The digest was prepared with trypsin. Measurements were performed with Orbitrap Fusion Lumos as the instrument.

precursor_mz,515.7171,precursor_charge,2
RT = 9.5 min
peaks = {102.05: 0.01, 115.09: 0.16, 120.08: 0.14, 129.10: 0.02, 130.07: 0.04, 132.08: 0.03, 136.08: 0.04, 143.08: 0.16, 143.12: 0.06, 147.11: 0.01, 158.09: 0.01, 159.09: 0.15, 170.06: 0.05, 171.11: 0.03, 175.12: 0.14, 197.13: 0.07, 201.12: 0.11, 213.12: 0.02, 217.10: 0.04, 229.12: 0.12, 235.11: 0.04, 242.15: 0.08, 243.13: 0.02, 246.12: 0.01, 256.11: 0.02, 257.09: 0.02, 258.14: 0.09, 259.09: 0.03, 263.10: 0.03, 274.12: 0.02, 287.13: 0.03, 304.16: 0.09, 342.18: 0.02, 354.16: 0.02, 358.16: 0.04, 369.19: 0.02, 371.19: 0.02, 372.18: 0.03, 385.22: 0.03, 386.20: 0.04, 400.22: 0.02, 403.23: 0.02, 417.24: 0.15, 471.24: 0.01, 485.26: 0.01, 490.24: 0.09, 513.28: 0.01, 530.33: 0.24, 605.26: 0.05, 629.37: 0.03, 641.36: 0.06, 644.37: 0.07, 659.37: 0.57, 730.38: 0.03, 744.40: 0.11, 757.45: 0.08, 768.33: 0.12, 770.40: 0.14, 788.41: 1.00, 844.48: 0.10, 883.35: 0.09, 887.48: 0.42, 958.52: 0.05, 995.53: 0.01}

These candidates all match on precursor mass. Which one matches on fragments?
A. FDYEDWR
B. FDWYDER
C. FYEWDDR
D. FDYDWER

Option D, FDYDWER.

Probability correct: 99%
Ion assignments:
159.09	Imm-W
120.08	Imm-F
175.12	y1
768.33	y5
304.16	y2
490.24	y3
883.35	y6
605.26	y4
136.08	Imm-Y
235.11	a2
287.13	y2-NH3
263.10	b2
102.05	Imm-E
158.09	y1-NH3